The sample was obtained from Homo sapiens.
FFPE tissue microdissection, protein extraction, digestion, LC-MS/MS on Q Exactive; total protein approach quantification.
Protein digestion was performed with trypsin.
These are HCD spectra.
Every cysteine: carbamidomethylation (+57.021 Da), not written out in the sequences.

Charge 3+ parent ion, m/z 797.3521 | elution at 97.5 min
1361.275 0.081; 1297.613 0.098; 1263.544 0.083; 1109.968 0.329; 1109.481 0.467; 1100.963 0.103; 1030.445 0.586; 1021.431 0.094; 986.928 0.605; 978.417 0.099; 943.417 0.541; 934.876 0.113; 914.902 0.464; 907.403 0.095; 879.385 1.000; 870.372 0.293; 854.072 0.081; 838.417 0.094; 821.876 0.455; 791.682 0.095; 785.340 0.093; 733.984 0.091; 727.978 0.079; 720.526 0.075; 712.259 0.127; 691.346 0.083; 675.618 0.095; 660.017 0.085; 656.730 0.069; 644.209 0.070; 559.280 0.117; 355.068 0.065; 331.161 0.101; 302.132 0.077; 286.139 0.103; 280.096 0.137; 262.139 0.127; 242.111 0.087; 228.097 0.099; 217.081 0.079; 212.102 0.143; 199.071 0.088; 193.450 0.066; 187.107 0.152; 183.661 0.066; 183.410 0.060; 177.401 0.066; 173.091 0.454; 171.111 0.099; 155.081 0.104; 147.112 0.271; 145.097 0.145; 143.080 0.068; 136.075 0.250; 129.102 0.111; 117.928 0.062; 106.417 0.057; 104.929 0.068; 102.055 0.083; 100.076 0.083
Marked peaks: 147.112 [y1], 262.139 [y2], 838.417 [y6], 1297.613 [y11], 821.876 [y14^2], 879.385 [y15^2], 914.902 [y16^2], 943.417 [y17^2], 986.928 [y18^2], 1030.445 [y19^2], 1109.481 [y21^2], 173.091 [b2], 331.161 [b4], 129.102 [y1-H2O], 870.372 [y15-H2O^2], 978.417 [y18-NH3^2], 1021.431 [y19-H2O^2], 1100.963 [y21-NH3^2], 155.081 [b2-H2O], 212.102 [b3-H2O], 145.097 [a2], 791.682 [precursor-NH3^3], 143.080 [internal-AA], 199.071 [internal-SE-H2O], 217.081 [internal-SE], 102.055 [immonium E]
Best candidate: ATGTSSGAN[+0.9840]SEESTAAEFCRIDK
ID confidence: 99%
Modifications: deamidation on N9; Chemical formula: C95H152N28O42S; Monoisotopic mass: 2389.0340 Da; Matched intensity: 67%; Backbone bonds with an ion: 11 of 22; Protein match: Stromal interaction molecule 1 (STIM1, Q13586); Residues: 31-53; Precursor neutral mass: 2389.034 Da